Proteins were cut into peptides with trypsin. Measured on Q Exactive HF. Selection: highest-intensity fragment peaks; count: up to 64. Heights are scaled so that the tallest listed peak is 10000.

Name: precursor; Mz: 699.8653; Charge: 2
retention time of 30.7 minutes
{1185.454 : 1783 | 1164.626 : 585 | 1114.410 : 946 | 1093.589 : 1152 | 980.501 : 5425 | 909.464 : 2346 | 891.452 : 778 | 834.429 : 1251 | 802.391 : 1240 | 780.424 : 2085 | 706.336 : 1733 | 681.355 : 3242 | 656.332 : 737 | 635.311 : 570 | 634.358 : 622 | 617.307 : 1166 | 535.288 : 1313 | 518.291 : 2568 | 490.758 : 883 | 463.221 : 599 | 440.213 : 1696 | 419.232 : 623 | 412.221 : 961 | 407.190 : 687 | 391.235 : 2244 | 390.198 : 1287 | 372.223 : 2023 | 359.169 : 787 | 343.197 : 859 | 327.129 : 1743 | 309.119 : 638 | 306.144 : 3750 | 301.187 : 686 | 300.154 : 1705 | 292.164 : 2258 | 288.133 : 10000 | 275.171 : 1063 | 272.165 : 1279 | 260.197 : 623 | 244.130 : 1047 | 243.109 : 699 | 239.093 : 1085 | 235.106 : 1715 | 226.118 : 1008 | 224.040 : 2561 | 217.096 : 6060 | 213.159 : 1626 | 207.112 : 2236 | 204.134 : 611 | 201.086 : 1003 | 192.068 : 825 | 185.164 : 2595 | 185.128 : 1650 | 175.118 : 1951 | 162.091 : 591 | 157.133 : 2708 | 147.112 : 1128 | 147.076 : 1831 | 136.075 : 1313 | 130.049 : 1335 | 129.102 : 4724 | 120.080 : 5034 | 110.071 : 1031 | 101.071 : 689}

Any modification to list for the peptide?
No, there is none to report.

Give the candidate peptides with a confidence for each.
FSAIAEVYKDKQ
Confidence: 0.99

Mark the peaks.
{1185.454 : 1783 unassigned | 1164.626 : 585 y10 | 1114.410 : 946 unassigned | 1093.589 : 1152 y9 | 980.501 : 5425 y8 | 909.464 : 2346 y7 | 891.452 : 778 y7-H2O | 834.429 : 1251 unassigned | 802.391 : 1240 unassigned | 780.424 : 2085 y6 | 706.336 : 1733 unassigned | 681.355 : 3242 y5 | 656.332 : 737 unassigned | 635.311 : 570 unassigned | 634.358 : 622 unassigned | 617.307 : 1166 unassigned | 535.288 : 1313 internal-YKDK | 518.291 : 2568 y4 | 490.758 : 883 y8++ | 463.221 : 599 internal-AEVY | 440.213 : 1696 unassigned | 419.232 : 623 b4 | 412.221 : 961 unassigned | 407.190 : 687 internal-YKD | 391.235 : 2244 a4 | 390.198 : 1287 y3 | 372.223 : 2023 internal-KDK | 359.169 : 787 unassigned | 343.197 : 859 internal-SAIA | 327.129 : 1743 unassigned | 309.119 : 638 unassigned | 306.144 : 3750 b3 | 301.187 : 686 unassigned | 300.154 : 1705 internal-AEV | 292.164 : 2258 internal-YK | 288.133 : 10000 b3-H2O | 275.171 : 1063 y2 | 272.165 : 1279 unassigned | 260.197 : 623 unassigned | 244.130 : 1047 internal-KD | 243.109 : 699 unassigned | 239.093 : 1085 unassigned | 235.106 : 1715 b2 | 226.118 : 1008 unassigned | 224.040 : 2561 unassigned | 217.096 : 6060 b2-H2O | 213.159 : 1626 unassigned | 207.112 : 2236 a2 | 204.134 : 611 unassigned | 201.086 : 1003 internal-AE | 192.068 : 825 unassigned | 185.164 : 2595 unassigned | 185.128 : 1650 internal-AI | 175.118 : 1951 unassigned | 162.091 : 591 unassigned | 157.133 : 2708 internal-AI-CO | 147.112 : 1128 unassigned | 147.076 : 1831 y1 | 136.075 : 1313 immonium Y | 130.049 : 1335 y1-NH3 | 129.102 : 4724 unassigned | 120.080 : 5034 immonium F | 110.071 : 1031 unassigned | 101.071 : 689 immonium Q}

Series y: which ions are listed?
y1, y2, y3, y4, y5, y6, y7, y8, y9 and y10.

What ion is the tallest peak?
The identity of the m/z 288.133 peak is b3-H2O: the first 3 residues (FSA), charge 1+ after loss of water.

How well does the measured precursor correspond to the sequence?
The calculated m/z is 699.8668, so the error is -2.2 ppm.